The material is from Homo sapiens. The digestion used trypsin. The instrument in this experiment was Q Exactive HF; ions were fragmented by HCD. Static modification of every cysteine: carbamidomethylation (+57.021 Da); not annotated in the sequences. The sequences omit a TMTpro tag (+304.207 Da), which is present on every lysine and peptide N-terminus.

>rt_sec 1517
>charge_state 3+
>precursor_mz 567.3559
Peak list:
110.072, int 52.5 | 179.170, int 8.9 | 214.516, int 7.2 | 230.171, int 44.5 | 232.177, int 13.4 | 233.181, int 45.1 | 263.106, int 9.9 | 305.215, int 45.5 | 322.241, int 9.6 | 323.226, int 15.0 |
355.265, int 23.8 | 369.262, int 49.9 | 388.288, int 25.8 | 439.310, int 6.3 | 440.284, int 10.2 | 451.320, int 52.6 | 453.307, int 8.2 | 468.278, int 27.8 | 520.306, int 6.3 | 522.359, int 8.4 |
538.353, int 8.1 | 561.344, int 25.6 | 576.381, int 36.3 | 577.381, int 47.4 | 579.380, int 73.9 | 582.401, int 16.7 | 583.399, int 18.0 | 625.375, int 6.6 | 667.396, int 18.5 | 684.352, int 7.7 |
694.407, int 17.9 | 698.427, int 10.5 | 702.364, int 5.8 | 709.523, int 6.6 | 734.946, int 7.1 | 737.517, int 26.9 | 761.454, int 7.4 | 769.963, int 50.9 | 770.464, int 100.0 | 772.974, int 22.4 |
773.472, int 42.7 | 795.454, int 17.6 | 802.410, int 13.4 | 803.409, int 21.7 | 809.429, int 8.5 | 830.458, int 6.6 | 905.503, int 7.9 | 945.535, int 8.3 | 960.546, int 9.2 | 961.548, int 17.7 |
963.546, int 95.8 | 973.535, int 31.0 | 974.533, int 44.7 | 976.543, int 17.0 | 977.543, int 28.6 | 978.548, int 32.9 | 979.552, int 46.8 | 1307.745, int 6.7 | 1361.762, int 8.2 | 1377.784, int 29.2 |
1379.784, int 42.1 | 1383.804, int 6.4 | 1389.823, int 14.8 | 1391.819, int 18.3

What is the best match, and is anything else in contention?
KPATDGAK
Confidence in the match: highly likely, 90%

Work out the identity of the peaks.
305.215 = intact tag, 369.262 = b1++, 451.320 = y1, 453.307 = b3++, 522.359 = y2, 561.344 = b5++, 579.380 = y3, 625.375 = b7++, 694.407 = y4, 709.523 = a1, 737.517 = b1, 795.454 = y5, 945.535 = y7-H2O, 963.546 = y7

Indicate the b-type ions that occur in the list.
b1, b3, b5 and b7.

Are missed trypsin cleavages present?
It has none.